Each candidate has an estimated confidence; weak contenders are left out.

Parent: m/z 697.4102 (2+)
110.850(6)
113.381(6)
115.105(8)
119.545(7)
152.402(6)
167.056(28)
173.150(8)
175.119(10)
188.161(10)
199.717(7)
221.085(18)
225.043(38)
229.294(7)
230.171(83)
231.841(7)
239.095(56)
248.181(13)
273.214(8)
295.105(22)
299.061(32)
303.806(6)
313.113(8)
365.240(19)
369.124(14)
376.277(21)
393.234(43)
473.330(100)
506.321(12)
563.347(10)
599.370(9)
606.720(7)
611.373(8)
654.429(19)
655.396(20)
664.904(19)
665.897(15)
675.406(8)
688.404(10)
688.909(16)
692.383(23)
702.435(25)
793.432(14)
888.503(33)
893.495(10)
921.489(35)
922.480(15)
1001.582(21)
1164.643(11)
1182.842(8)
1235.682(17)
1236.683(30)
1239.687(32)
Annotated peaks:
- 376.28: y1 +K[TMT6plex]
- 473.33: y2 +P
- 702.44: y4 +TQ
- 888.50: y6 +GE
- 1001.58: y7 +L
- 393.23: b1 +[TMT6plex]-Y
- 506.32: b2 +L
- 563.35: b3 +G
- 692.38: b4 +E
- 793.43: b5 +T
- 921.49: b6 +Q
- 365.24: a1
- 893.50: a6
- 688.40: parent-H2O++
- 688.91: parent-NH3++
- 230.17: tag ion
Possible peptides:
1) [TMT6plex]-YLGETQPK[TMT6plex] 99%
Formula: C58[13C]8H106N12[15N]2O18 | Monoisotopic mass: 1392.8019 Da | Precursor mass error: +2.9 ppm | Matched intensity: 47% | Backbone bonds with an ion: 7 of 7

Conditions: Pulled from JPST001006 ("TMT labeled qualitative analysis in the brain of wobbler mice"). Sampled organism(s): Mus musculus. Recorded for this sample: material: brain; tmt mix: wobbler and wild type; fraction: 12. Enzyme: trypsin. The mass spectrometer used for acquisition was Q Exactive.